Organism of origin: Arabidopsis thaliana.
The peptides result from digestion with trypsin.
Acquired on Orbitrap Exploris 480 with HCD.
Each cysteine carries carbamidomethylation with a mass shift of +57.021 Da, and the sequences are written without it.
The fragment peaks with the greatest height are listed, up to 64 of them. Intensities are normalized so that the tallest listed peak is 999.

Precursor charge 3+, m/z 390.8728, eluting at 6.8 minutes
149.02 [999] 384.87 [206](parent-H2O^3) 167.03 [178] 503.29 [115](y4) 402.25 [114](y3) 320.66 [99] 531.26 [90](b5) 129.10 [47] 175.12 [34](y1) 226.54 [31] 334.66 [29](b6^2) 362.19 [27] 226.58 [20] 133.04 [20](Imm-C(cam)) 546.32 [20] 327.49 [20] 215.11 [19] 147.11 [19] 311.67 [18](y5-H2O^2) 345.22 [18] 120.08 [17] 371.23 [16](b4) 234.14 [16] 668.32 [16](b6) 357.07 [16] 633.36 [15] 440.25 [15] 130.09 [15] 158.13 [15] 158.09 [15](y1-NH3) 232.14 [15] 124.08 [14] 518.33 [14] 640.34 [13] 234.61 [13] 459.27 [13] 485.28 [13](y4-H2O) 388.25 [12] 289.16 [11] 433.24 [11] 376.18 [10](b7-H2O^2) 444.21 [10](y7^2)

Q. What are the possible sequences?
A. GLLSCHTVQR
ID confidence: high

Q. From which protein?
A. (thale cress) hypothetical protein (AT9943_LOCUS17149, A0A7G2F241), residues 333 to 342.

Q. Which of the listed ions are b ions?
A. b4, b5 and b6.

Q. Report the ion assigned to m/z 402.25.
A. The peak at m/z 402.25 is y3: the last 3 residues (VQR), charge 1+.